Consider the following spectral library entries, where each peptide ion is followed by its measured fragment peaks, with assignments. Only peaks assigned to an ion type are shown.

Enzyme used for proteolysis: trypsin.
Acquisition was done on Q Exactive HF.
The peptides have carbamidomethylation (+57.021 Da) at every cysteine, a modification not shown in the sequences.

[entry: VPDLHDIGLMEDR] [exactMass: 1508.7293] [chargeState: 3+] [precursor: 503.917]
| ProductMz | intensity | ion |
| ----- | ----- | ----- |
| 104.05 | 13 | immonium M |
| 110.07 | 36 | immonium H |
| 175.12 | 55 | y1 |
| 290.14 | 30 | y2 |
| 419.19 | 25 | y3 |
| 543.26 | 44 | y9++ |
| 550.23 | 58 | y4 |
| 599.80 | 10 | y10++ |
| 600.30 | 10 | y10++ isotope |
| 663.32 | 28 | y5 |
| 705.84 | 41 | y12++ |
| 720.33 | 100 | y6 |
| 833.42 | 40 | y7 |
| 948.45 | 66 | y8 |
$$$$
Confidence in the match: confident, 99%

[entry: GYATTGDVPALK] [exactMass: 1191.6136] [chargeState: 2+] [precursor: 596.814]
| ProductMz | intensity | ion |
| ----- | ----- | ----- |
| 86.10 | 7 | immonium L/I |
| 129.10 | 5 | y1-H2O |
| 130.09 | 5 | y1-NH3 |
| 136.08 | 33 | immonium Y |
| 145.10 | 8 | internal AT-CO |
| 147.11 | 11 | y1 |
| 169.10 | 6 | internal PA |
| 173.09 | 12 | internal AT |
| 175.11 | 4 | internal TT-CO |
| 185.09 | 6 | internal TT-H2O |
| 193.10 | 100 | a2 |
| 203.10 | 5 | internal TT |
| 221.09 | 68 | b2 |
| 260.20 | 10 | y2 |
| 282.18 | 9 | internal PAL |
| 292.13 | 23 | b3 |
| 375.16 | 5 | b4-H2O |
| 393.18 | 5 | b4 |
| 428.29 | 79 | y4 |
| 476.21 | 2 | b5-H2O |
| 477.77 | 6 | y10-H2O++ |
| 527.35 | 23 | y5 |
| 587.81 | 5 | precursor-H2O++ |
| 642.38 | 6 | y6 |
| 699.40 | 35 | y7 |
| 800.45 | 32 | y8 |
| 901.50 | 25 | y9 |
| 954.52 | 5 | y10-H2O |
| 972.53 | 15 | y10 |
$$$$
Confidence in the match: confident, 99%

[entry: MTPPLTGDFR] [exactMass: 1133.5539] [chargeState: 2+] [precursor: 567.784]
| ProductMz | intensity | ion |
| ----- | ----- | ----- |
| 86.10 | 12 | immonium L/I |
| 104.05 | 5 | immonium M |
| 175.12 | 5 | y1 |
| 183.15 | 12 | internal PL-CO |
| 205.10 | 16 | a2 |
| 211.14 | 13 | internal PL |
| 233.09 | 12 | b2 |
| 322.19 | 80 | y2 |
| 394.20 | 5 | y7-H2O++ |
| 403.21 | 36 | y7++ |
| 451.74 | 100 | y8++ |
| 484.24 | 5 | internal PLTGD |
| 581.29 | 39 | internal PPLTGD |
| 595.28 | 19 | y5 |
| 708.36 | 10 | y6 |
| 805.42 | 46 | y7 |
| 902.47 | 25 | y8 |
$$$$
Confidence in the match: confident, 99%

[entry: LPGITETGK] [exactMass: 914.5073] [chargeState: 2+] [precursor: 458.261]
| ProductMz | intensity | ion |
| ----- | ----- | ----- |
| 70.07 | 39 | immonium P |
| 84.08 | 8 | immonium K-NH3 |
| 86.10 | 49 | immonium L/I |
| 102.06 | 3 | immonium E |
| 129.10 | 18 | y1-H2O |
| 130.09 | 3 | y1-NH3 |
| 147.11 | 11 | y1 |
| 155.08 | 18 | internal PG |
| 183.15 | 14 | a2 |
| 204.14 | 3 | y2 |
| 211.14 | 9 | b2 |
| 268.17 | 4 | b3 |
| 305.18 | 14 | y3 |
| 401.72 | 100 | y8++ |
| 535.27 | 17 | y5 |
| 648.36 | 7 | y6 |
| 705.38 | 22 | y7 |
| 802.43 | 12 | y8 |
$$$$
Confidence in the match: confident, 99%

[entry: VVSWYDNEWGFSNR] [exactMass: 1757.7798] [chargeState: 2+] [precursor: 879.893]
| ProductMz | intensity | ion |
| ----- | ----- | ----- |
| 136.08 | 31 | immonium Y |
| 159.09 | 59 | immonium W |
| 171.15 | 69 | a2 |
| 175.12 | 33 | y1 |
| 199.14 | 45 | b2 |
| 246.12 | 37 | internal SW-CO |
| 268.16 | 12 | b3-H2O |
| 274.12 | 42 | internal SW |
| 286.17 | 24 | b3 |
| 376.19 | 24 | y3 |
| 523.26 | 10 | y4 |
| 580.28 | 63 | y5 |
| 766.36 | 63 | y6 |
| 895.41 | 12 | y7 |
| 1009.45 | 60 | y8 |
| 1124.47 | 80 | y9 |
| 1287.54 | 100 | y10 |
| 1473.60 | 13 | y11 |
| 1560.66 | 61 | y12 |
$$$$
Confidence in the match: fairly confident, 90%